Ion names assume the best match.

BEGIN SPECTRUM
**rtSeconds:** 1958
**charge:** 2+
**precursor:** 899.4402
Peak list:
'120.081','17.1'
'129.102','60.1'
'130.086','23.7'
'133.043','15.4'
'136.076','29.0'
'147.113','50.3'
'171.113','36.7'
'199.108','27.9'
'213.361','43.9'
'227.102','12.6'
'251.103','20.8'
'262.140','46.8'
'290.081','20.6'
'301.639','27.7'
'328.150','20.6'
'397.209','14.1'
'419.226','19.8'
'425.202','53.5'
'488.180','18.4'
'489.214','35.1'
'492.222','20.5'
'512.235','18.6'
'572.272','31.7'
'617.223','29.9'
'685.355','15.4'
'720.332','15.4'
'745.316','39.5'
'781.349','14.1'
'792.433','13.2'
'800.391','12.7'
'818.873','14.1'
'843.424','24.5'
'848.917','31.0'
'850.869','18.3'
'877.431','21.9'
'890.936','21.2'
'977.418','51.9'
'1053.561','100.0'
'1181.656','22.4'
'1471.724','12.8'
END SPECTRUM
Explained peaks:
imm F: 120.081
y_1-H2O: 129.102
y_1-NH3: 130.086
imm C(cam): 133.043
imm Y: 136.076
y_1: 147.113
a_2: 171.113
b_2: 199.108
PE internal: 227.102
y_2: 262.140
EC[Carbamidomethyl] internal: 290.081
b_3: 328.150
GTLF internal: 419.226
y_3: 425.202
b_4: 488.180
y_4: 572.272
b_5: 617.223
y_5: 685.355
b_6: 745.316
y_13^2: 800.391
y_7: 843.424
y_14^2: 848.917
y_9: 1053.561
y_10: 1181.656
Proposed sequence: TPEC[Carbamidomethyl]EKPIGTLFYDK
Est. probability: 99%
Calculated monoisotopic mass: 1796.8655 Da
Precursor mass error: +0.2 ppm
Bonds covered: 12 of 14
Measured neutral mass: 1796.866 Da

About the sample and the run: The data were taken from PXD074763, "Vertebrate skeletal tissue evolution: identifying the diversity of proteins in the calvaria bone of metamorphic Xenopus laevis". The origin of the sample is Xenopus laevis. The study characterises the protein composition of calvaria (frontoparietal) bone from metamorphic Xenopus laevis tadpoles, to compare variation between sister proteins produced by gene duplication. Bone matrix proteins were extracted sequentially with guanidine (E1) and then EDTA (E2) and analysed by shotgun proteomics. Experimental condition: material: calvaria bone (frontoparietal); time: stage NF60 (metamorphic tadpole). Enzyme used for proteolysis: trypsin. Data were collected with HCD fragmentation on Q Exactive HF-X.